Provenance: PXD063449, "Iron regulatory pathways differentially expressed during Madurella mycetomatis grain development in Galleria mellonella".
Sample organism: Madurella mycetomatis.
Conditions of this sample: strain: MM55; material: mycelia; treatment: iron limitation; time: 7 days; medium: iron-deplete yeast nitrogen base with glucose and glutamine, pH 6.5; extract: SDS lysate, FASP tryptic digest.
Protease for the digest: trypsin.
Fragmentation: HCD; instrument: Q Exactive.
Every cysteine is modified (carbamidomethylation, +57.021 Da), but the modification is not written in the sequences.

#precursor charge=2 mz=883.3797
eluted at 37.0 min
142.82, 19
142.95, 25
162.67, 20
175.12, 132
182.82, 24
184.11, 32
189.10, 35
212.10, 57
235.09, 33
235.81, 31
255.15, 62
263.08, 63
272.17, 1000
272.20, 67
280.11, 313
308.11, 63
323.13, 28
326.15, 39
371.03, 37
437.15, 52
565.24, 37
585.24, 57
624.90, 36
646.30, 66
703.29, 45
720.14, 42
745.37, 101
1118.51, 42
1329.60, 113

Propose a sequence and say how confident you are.
1. CFEPNNQMVVCDPR (confidence 99%)

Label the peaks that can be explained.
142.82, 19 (unassigned)
142.95, 25 (unassigned)
162.67, 20 (unassigned)
175.12, 132 (y1)
182.82, 24 (unassigned)
184.11, 32 (int PN-CO)
189.10, 35 (unassigned)
212.10, 57 (int PN)
235.09, 33 (unassigned)
235.81, 31 (unassigned)
255.15, 62 (y2-NH3)
263.08, 63 (unassigned)
272.17, 1000 (y2)
272.20, 67 (unassigned)
280.11, 313 (a2)
308.11, 63 (b2)
323.13, 28 (unassigned)
326.15, 39 (int PNN)
371.03, 37 (unassigned)
437.15, 52 (b3)
565.24, 37 (unassigned)
585.24, 57 (int PNNQM)
624.90, 36 (unassigned)
646.30, 66 (y5)
703.29, 45 (unassigned)
720.14, 42 (unassigned)
745.37, 101 (y6)
1118.51, 42 (y9)
1329.60, 113 (y11)